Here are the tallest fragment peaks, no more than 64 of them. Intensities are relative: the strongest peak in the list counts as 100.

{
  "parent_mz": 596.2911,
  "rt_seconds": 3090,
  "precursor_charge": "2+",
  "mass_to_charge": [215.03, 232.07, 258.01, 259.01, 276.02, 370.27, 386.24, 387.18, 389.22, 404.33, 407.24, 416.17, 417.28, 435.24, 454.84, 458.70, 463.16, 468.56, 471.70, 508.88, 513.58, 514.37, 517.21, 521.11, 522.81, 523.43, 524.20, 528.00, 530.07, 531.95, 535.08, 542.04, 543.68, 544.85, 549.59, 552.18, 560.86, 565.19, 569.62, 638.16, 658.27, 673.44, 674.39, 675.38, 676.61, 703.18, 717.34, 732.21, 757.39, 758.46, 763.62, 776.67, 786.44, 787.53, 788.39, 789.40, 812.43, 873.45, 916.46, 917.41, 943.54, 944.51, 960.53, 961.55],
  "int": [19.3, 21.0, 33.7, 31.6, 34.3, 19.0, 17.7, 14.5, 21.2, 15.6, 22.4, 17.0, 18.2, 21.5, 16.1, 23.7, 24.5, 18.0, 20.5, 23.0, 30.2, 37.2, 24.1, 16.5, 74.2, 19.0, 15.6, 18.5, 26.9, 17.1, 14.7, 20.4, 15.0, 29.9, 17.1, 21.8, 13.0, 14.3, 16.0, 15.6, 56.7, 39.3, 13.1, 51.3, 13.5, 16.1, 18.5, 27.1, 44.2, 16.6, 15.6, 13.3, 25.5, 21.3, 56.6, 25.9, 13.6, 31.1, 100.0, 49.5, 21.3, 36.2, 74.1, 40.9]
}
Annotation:
* 232.07 = b2
* 276.02 = y2
* 517.21 = y4
* 522.81 = b9^2
* 560.86 = y9^2
* 658.27 = b6-NH3
* 673.44 = y5
* 674.39 = y5 13C
* 675.38 = b6
* 786.44 = y6
* 788.39 = b7
* 789.40 = b7 13C
* 873.45 = y7
* 916.46 = b8
* 917.41 = b8 13C
* 960.53 = y8
* 961.55 = y8 13C
Best candidate: AC(cam)SSLRLQQE (very strong, 99%)
Modified residues: carbamidomethylation on C2
Precursor mass error: -3.1 ppm
Intensity explained: 43%
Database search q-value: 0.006
Protein match: Heat shock protein 78, mitochondrial (hsp78, O74402)
Position in protein: 330-339
Precursor neutral mass: 1190.568 Da
Stretches of unproven order: none

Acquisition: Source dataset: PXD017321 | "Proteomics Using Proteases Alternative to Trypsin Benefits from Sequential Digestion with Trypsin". Organism of origin: Schizosaccharomyces pombe OY26. Sample details: strain: oy26; material: whole cell lysate; extract: in-gel digest with GluC. The peptides come from proteins digested with Glu-C. Instrument used: LTQ Orbitrap Elite. Fragmentation used: CID. Fragment m/z values are accurate only to about 0.5.